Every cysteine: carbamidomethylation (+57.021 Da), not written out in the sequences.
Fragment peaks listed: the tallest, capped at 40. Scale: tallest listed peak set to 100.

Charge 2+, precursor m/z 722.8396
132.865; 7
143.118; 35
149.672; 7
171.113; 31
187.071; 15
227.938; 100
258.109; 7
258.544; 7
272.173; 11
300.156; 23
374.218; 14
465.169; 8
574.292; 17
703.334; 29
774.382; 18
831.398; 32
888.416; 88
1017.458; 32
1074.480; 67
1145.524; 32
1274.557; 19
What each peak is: y4 374.218; y6 +AE 574.292; y7 +E 703.334; y8 +A 774.382; y9 +G 831.398; y10 +G 888.416; y11 +E 1017.458; y12 +G 1074.480; y13 +A 1145.524; y14 +E 1274.557; b2 +AV 171.113; b3 +E 300.156; a2 143.118; int(GE) 187.071; int(EAG) 258.109
ID: AVEAGEGGAEAEAGAR - 99%
Elemental formula: C57H93N19O25
Error: +3.9 ppm
Bonds covered: 10 of 15
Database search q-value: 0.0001
Precursor neutral mass: 1443.665 Da

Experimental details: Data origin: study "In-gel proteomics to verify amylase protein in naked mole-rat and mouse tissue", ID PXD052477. Organisms in this study: Mus musculus and Heterocephalus glaber. Recorded for this sample: extract: in-gel tryptic digest. Protein digestion was performed with trypsin. MS instrument: Orbitrap Exploris 480 | fragmentation: HCD.